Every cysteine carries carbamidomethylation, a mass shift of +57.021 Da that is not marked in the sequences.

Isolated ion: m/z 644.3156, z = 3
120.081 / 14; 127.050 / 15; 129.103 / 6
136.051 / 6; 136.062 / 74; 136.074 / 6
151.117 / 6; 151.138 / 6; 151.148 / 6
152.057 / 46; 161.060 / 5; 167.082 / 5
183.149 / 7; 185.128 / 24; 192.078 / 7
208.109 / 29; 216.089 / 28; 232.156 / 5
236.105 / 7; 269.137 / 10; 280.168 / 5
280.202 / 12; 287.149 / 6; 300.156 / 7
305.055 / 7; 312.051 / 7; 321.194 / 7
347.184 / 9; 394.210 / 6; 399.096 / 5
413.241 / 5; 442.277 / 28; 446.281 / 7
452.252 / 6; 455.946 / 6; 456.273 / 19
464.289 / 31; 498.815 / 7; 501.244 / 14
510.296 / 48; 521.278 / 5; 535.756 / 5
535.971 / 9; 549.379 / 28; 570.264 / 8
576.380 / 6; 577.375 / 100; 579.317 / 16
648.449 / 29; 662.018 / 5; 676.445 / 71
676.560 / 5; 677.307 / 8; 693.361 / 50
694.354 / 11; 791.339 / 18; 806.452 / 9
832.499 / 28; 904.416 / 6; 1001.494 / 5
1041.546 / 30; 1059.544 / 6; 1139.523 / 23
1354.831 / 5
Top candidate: R(+10)IPSIVSS(ph)PLNS(ph)PLDR(+10) - 0.90; or R(+10)IPSIVS(ph)SPLNS(ph)PLDR(+10) - 0.10
Too few site-determining ions to place the modification firmly.
Elemental formula: C64[13C]12H133N15[15N]8O30P2; Calculated monoisotopic mass: 1929.9229 Da; Precursor mass error: +1.1 ppm; Share of listed intensity explained: 53%; Protein: Nuclear pore complex protein Nup153 (NUP153, P49790); Species: Homo sapiens; Neutral mass: 1929.925 Da; Residues the ladder does not order: R1-I2, P3-S4, S7-S8
Annotation under the best match: 577.375 is b5; 676.445 is b6; 693.361 is y6-H3PO4; 510.296 is y4; 464.289 is b4; 648.449 is a6; 832.499 is b8-H3PO4; 549.379 is a5; 185.128 is y1; 791.339 is y6; 579.317 is y5-H3PO4; 501.244 is y8++; 280.202 is b2; 694.354 is y6-H3PO4 M+1; 806.452 is y7-H3PO4; 347.184 is y6-H3PO4++; 677.307 is y5; 446.281 is b4-H2O; 300.156 is y2; 452.252 is y8-H3PO4++; 904.416 is y7; 535.756 is y9-H3PO4++; 413.241 is y3; 1001.494 is y8

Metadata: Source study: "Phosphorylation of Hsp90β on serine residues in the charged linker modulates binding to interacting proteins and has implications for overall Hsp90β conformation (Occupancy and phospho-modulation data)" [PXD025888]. Material from Homo sapiens was analysed. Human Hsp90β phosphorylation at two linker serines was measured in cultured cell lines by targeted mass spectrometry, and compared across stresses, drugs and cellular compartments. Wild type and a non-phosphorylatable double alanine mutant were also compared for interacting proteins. Measurements were performed with Orbitrap Fusion as the instrument.